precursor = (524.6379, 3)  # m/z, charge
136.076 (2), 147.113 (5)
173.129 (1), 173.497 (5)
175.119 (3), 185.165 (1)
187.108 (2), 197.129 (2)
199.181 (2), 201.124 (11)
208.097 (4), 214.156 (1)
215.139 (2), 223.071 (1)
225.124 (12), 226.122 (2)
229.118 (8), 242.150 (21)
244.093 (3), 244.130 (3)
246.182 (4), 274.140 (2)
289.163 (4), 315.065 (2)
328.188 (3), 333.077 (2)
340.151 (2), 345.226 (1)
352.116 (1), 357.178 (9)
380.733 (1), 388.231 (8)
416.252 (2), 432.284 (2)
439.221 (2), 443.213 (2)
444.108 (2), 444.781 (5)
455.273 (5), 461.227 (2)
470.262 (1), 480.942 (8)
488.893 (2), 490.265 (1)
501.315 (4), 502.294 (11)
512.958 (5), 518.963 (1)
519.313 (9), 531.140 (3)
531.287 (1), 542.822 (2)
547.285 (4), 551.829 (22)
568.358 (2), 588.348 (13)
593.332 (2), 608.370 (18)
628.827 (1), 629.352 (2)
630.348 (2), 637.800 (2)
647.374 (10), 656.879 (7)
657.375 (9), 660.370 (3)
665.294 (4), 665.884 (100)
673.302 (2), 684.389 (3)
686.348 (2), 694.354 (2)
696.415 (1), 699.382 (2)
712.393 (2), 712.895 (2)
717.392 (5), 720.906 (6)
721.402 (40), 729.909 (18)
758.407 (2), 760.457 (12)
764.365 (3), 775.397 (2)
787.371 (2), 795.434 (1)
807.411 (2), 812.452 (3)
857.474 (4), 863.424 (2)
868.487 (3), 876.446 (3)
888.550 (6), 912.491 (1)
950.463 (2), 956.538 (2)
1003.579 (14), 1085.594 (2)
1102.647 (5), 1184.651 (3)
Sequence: LQDLVDKLQSK[+58.0055]VK (prob. 0.75)
Precursor neutral mass: 1570.892 Da
Matched peaks:
147.113 → y1
201.124 → int DL-CO
214.156 → a2
225.124 → b2-NH3
229.118 → int DL
242.150 → b2
244.093 → int QD
244.130 → int DK
246.182 → y2
274.140 → int SK[+58.0055]
328.188 → int DLV
340.151 → b3-NH3
357.178 → b3
380.733 → y6^2
432.284 → y3
443.213 → int DLVD
444.781 → y7^2
470.262 → b4
502.294 → y8^2
518.963 → precursor-NH3^3
519.313 → y4
542.822 → y9-H2O^2
551.829 → y9^2
608.370 → y10^2
630.348 → y5-NH3
647.374 → y5
656.879 → y11-H2O^2
657.375 → y11-NH3^2
665.884 → y11^2
720.906 → y12-H2O^2
721.402 → y12-NH3^2
729.909 → y12^2
760.457 → y6
795.434 → b7-NH3
812.452 → b7
888.550 → y7
1003.579 → y8
1102.647 → y9

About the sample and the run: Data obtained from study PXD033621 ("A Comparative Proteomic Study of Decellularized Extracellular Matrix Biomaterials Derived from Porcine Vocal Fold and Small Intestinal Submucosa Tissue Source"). In terms of species, the sample is from Sus scrofa. Conditions of this sample: material: vocal fold; treatment: native (not decellularized). Enzyme used for proteolysis: trypsin. The mass spectrometer was Orbitrap Fusion.